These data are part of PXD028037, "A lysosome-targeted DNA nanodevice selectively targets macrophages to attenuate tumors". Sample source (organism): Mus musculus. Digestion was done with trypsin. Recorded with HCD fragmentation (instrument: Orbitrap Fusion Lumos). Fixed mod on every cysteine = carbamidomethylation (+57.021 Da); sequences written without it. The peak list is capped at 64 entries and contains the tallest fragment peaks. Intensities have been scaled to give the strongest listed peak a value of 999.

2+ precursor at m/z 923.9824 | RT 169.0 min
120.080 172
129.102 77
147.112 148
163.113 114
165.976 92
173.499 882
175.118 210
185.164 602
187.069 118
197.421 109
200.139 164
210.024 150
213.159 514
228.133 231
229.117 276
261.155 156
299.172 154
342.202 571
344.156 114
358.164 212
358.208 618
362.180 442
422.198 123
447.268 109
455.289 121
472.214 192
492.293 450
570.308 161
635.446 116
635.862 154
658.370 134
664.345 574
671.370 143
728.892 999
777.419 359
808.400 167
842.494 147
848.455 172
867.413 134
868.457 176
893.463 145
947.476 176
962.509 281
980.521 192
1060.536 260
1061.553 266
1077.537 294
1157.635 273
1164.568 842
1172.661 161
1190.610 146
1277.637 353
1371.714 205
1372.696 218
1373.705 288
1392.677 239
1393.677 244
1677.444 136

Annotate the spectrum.
175.118 = y1 +R, 492.293 = y4 +FGI, 664.345 = y6 +GD, 777.419 = y7 +L, 848.455 = y8 +A, 962.509 = y9 +N, 1077.537 = y10 +D, 1164.568 = y11 +S, 1277.637 = y12 +L, 1392.677 = y13 +D, 213.159 = b2 +LV, 342.202 = b3 +E, 455.289 = b4 +L, 570.308 = b5 +D, 185.164 = a2, 299.172 = internal NAL, 358.164 = internal ELD, 120.080 = F immonium, 1393.677 = y13 isotope

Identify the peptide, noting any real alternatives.
LVELDLSDNALGDFGIR (prob. 99%)

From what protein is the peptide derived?
NACHT, LRR and PYD domains-containing protein 3 (Nlrp3, Q8R4B8), residues 797 to 813.